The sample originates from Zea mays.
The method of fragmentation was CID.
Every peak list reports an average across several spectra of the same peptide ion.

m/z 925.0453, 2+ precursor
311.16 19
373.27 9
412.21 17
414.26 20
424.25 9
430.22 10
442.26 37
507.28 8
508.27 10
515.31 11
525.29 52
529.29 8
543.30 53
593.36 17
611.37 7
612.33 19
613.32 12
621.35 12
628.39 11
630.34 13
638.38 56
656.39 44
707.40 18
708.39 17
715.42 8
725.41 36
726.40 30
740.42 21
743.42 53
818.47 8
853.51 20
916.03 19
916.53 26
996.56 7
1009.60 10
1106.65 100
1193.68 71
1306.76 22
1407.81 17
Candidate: ITNLTLSPGVIFGYLLK
Estimated confidence: confident, 99%
Modified residues: none | Species: Zea mays | Order not shown by the fragments: I1-L4, G9-V10, G13-Y14, L15-K17
Peaks accounted for:
311.16 19 b3-H2O
373.27 9 y3
412.21 17 unknown
414.26 20 a4
424.25 9 b4-H2O
430.22 10 TNLT internal
442.26 37 b4
507.28 8 unknown
508.27 10 unknown
515.31 11 a5
525.29 52 b5-H2O
529.29 8 unknown
543.30 53 b5
593.36 17 y5
611.37 7 unknown
612.33 19 unknown
613.32 12 unknown
621.35 12 unknown
628.39 11 a6
630.34 13 unknown
638.38 56 b6-H2O
656.39 44 b6
707.40 18 unknown
708.39 17 unknown
715.42 8 a7
725.41 36 b7-H2O
726.40 30 b7-H2O isotope
740.42 21 y6
743.42 53 b7
818.47 8 unknown
853.51 20 y7
916.03 19 p-H2O^2+
916.53 26 p-NH3^2+
996.56 7 b10
1009.60 10 y9
1106.65 100 y10
1193.68 71 y11
1306.76 22 y12
1407.81 17 y13